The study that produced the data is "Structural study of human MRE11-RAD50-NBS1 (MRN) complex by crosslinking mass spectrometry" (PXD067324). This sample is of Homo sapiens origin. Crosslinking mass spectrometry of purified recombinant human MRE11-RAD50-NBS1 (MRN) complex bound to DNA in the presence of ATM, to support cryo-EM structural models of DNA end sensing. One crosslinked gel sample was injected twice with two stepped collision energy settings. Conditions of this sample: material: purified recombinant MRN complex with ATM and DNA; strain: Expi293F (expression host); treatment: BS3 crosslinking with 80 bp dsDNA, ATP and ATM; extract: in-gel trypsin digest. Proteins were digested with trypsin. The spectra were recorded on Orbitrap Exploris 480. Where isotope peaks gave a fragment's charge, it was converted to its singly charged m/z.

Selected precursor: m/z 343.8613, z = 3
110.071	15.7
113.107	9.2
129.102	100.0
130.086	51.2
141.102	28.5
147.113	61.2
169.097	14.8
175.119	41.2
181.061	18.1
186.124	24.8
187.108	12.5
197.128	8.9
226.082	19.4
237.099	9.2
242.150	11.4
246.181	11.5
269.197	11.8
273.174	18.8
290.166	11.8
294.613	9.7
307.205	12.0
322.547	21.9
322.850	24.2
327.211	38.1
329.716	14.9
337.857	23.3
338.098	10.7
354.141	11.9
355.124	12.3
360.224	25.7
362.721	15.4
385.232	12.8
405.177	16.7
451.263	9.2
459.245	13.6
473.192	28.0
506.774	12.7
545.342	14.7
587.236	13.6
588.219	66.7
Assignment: QNELK[Carbamidomethyl]NVK
ID confidence: 90%
Mods: carbamidomethylation on K5
Formula: C43H76N14O15
Calculated monoisotopic mass: 1028.5615 Da
Error: +0.6 ppm
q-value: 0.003
Protein: DNA repair protein RAD50 (RAD50, Q92878)
Taxon: Homo sapiens
Measured neutral mass: 1028.562 Da
Residues the ladder does not order: N2-E3
Peak assignments:
- 129.102: y1-H2O
- 147.113: y1
- 130.086: y1-NH3
- 360.224: y3
- 337.857: p-H2O+++
- 226.082: b2-NH3
- 273.174: y4++
- 329.716: y5++
- 545.342: y4
- 385.232: y6-H2O++
- 355.124: b3-NH3
- 354.141: b3-H2O
- 246.181: y2
- 451.263: y7++